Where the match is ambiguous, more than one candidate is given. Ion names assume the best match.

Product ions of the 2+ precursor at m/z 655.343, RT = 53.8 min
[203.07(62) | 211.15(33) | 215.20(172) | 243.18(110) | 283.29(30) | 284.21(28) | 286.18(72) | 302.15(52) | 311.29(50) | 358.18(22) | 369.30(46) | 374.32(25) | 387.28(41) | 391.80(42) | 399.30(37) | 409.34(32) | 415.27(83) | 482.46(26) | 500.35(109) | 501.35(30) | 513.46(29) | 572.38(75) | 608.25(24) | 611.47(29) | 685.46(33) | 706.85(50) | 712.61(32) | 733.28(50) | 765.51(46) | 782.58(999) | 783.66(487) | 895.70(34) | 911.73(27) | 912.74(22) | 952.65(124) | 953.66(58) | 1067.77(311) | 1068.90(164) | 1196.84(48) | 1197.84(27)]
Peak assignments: 409.34 is y3, 572.38 is y4, 685.46 is y5, 782.58 is y6, 391.80 is y6^2+, 895.70 is y7, 952.65 is y8, 1067.77 is y9, 1196.84 is y10, 243.18 is b2, 358.18 is b3, 415.27 is b4, 765.51 is y6-NH3, 215.20 is a2, 387.28 is a4, 500.35 is a5, 783.66 is y6 isotope, 953.66 is y8 isotope, 1068.90 is y9 isotope, 1197.84 is y10 isotope
Best candidate: LEDGLPIYAYR
Estimated probability: 99%
Also possible: none
Modifications: none | Molecular formula: C61H92N14O18 | Intensity explained: 80% | Bond coverage: 8 of 10 | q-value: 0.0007 | Order not shown by the fragments: A9-R11

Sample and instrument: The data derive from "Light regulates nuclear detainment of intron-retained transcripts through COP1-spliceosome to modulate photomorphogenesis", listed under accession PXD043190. This sample is of Arabidopsis thaliana origin. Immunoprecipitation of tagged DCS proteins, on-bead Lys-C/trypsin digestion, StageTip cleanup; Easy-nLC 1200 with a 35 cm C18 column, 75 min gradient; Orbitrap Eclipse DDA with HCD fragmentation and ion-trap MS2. Sample conditions: genotype: DCS4 overexpression (Flag tag); treatment: immunoprecipitation bait DCS4 (Flag tag). Peptides were generated by digestion with trypsin. Peptides were fragmented with HCD. Fragments were measured at unit resolution, so match them within 0.5 m/z.